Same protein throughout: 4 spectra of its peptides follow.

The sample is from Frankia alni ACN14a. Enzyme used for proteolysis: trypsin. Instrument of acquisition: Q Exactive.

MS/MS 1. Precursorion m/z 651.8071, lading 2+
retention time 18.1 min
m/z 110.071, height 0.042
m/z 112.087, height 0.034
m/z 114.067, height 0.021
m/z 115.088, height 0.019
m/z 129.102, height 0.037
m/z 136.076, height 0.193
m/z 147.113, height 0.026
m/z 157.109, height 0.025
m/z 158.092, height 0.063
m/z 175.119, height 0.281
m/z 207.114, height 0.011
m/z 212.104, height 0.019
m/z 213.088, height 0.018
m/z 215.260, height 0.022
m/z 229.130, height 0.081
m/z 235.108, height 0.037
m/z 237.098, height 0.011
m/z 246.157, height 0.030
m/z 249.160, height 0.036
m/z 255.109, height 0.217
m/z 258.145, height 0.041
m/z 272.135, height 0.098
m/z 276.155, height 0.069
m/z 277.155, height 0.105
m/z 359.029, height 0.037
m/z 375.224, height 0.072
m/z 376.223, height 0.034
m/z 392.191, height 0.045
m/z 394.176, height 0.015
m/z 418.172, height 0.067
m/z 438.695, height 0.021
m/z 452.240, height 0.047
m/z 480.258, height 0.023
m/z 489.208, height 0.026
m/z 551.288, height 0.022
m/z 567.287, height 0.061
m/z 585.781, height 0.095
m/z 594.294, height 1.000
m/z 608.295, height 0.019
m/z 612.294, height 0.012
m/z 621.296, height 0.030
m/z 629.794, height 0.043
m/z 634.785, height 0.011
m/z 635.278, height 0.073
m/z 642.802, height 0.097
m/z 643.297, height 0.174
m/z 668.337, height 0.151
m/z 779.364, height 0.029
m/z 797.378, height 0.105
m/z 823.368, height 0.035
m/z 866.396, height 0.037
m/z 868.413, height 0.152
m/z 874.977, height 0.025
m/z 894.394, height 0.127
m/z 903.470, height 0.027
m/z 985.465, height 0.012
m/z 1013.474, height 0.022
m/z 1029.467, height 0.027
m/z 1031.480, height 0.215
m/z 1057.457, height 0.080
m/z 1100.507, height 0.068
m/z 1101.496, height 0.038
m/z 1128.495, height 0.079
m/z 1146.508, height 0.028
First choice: DRYAETSAYAR
Match confidence: 99%
Ions assigned: 112.087: imm. R-NH3; 136.076: imm. Y; 157.109: y1-H2O; 158.092: y1-NH3; 175.119: y1; 207.114: int. YA-CO; 229.130: y2-NH3; 235.108: int. YA; 246.157: y2; 255.109: b2-NH3; 272.135: b2; 392.191: y3-NH3; 418.172: b3-NH3; 438.695: b8-H2O 2+; 480.258: y4; 489.208: b4-NH3; 567.287: y5; 585.781: y10-NH3 2+; 594.294: y10 2+; 635.278: b5; 642.802: precursor-H2O 2+; 643.297: precursor-NH3 2+; 668.337: y6; 779.364: y7-H2O; 797.378: y7; 866.396: a8; 868.413: y8; 894.394: b8; 1013.474: y9-H2O; 1029.467: a9; 1031.480: y9; 1057.457: b9; 1100.507: a10; 1128.495: b10

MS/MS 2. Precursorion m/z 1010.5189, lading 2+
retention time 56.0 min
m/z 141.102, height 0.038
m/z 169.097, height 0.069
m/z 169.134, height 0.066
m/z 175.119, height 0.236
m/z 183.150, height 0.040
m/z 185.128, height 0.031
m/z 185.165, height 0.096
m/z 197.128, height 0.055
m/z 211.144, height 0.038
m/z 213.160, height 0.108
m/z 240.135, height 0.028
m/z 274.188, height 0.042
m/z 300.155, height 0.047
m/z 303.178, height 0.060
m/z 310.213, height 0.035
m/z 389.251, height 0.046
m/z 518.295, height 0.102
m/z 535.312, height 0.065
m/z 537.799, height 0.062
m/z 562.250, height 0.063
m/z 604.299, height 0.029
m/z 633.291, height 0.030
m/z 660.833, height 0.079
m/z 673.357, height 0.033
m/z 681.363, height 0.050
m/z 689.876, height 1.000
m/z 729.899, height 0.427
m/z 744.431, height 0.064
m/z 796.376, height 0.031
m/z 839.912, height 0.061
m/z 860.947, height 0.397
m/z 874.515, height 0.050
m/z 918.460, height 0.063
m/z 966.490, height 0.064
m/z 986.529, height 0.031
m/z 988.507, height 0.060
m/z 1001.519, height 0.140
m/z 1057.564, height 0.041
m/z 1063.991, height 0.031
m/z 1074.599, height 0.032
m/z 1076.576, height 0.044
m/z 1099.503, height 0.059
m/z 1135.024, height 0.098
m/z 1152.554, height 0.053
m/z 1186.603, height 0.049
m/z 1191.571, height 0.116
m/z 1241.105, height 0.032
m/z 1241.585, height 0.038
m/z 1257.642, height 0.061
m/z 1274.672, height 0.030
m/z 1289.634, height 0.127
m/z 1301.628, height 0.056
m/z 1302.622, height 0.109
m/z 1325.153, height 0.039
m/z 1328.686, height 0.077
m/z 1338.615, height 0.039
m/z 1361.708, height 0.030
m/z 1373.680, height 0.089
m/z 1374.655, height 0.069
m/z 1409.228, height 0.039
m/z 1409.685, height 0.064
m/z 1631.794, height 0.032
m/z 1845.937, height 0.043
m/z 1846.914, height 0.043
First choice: LADFDLAAEAESLRETIR
Match confidence: 99%
Ions assigned: 175.119: y1; 185.128: b2; 300.155: b3; 389.251: y3; 518.295: y4; 537.799: y9 2+; 562.250: b5; 673.357: y12 2+; 729.899: y13 2+; 860.947: y15 2+; 874.515: y7; 918.460: y16 2+; 986.529: y8-NH3; 1001.519: precursor-H2O 2+; 1057.564: y9-NH3; 1074.599: y9; 1186.603: y10-NH3; 1257.642: y11-NH3; 1274.672: y11; 1328.686: y12-NH3; 1631.794: b15; 1845.937: b17

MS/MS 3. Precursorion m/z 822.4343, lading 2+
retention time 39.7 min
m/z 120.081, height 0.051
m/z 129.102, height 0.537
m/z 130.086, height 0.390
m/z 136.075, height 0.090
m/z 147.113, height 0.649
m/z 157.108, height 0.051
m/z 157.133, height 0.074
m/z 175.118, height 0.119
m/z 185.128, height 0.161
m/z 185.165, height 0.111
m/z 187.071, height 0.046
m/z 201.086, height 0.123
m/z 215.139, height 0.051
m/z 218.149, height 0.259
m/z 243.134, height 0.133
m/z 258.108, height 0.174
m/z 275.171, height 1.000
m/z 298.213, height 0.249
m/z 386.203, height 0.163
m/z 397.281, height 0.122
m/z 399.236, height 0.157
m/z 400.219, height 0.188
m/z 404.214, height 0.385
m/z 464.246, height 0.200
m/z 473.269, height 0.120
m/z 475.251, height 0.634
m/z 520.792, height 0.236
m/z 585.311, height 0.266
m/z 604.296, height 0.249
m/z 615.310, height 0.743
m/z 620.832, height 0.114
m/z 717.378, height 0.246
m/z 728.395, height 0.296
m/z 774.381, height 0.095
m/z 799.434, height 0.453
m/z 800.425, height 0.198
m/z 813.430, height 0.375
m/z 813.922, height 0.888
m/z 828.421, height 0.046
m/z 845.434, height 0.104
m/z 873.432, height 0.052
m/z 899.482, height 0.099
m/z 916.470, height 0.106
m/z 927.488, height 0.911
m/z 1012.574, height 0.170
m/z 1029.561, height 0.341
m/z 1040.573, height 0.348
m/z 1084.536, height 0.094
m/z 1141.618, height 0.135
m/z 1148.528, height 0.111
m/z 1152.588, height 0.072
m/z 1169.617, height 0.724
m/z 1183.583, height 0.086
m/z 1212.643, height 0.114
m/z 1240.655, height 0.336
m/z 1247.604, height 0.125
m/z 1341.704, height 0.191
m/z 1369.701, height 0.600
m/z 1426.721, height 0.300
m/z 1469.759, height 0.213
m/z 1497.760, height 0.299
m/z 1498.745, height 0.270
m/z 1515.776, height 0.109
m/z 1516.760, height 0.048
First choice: RLETDLAQLEAEGAK
Match confidence: 99%
Ions assigned: 129.102: y1-H2O; 130.086: y1-NH3; 147.113: y1; 157.133: int. LA-CO; 185.128: int. LA; 187.071: int. EG; 201.086: int. EA; 215.139: int. LE-CO; 218.149: y2; 243.134: int. LE; 258.108: int. AEG; 275.171: y3; 386.203: y4-H2O; 399.236: b3; 400.219: b7 2+; 404.214: y4; 464.246: b8 2+; 475.251: y5; 520.792: b9 2+; 585.311: b10 2+; 604.296: y6; 615.310: b5; 620.832: b11 2+; 717.378: y7; 728.395: b6; 799.434: b7; 813.430: precursor-H2O 2+; 813.922: precursor-NH3 2+; 828.421: y8-NH3; 845.434: y8; 916.470: y9; 927.488: b8; 1012.574: a9; 1029.561: y10; 1040.573: b9; 1141.618: a10; 1152.588: b10-NH3; 1169.617: b10; 1240.655: b11; 1341.704: a12; 1369.701: b12; 1426.721: b13; 1469.759: y14-H2O; 1497.760: b14

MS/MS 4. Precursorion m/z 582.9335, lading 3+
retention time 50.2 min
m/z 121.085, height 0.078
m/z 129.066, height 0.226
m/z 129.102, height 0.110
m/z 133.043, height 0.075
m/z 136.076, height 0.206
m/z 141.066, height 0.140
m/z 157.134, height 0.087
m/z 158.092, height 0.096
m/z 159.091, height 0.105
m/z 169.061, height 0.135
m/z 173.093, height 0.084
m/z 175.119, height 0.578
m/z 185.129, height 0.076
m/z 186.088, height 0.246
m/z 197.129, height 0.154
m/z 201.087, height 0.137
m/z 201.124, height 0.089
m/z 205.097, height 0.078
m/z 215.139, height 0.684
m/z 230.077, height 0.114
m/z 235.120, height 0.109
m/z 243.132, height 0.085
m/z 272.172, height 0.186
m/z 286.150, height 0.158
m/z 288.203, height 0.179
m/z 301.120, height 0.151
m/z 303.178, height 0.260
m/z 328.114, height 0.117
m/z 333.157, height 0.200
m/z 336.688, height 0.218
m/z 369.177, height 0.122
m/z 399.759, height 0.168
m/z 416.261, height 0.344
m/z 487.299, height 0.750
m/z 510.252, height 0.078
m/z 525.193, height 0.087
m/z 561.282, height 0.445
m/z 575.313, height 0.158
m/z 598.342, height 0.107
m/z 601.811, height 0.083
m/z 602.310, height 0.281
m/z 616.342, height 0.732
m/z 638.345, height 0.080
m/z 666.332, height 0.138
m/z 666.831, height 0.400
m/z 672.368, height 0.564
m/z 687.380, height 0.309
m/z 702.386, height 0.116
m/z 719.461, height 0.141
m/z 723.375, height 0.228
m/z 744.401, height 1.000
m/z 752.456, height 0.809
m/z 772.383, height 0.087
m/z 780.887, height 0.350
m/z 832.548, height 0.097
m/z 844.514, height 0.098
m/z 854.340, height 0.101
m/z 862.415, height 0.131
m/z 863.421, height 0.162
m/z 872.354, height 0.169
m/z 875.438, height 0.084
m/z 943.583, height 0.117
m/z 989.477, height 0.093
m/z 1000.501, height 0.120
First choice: FGQYFDGGMGAEALQR
Match confidence: 99%
Ions assigned: 136.076: imm. Y; 158.092: y1-NH3; 175.119: y1; 205.097: b2; 230.077: int. DGG; 286.150: y2-NH3; 303.178: y2; 333.157: b3; 416.261: y3; 487.299: y4; 616.342: y5; 687.380: y6; 744.401: y7; 854.340: b8-H2O; 872.354: b8; 875.438: y8; 989.477: y10

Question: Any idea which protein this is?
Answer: DNA-directed RNA polymerase subunit beta' (rpoC, Q0RRS9).

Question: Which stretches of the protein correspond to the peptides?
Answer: RLETDLAQLEAEGAK (176-190), FGQYFDGGMGAEALQR (248-263), LADFDLAAEAESLRETIR (265-282), DRYAETSAYAR (899-909).

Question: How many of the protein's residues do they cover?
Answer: Coverage by residue: 60 of 1296 (5%).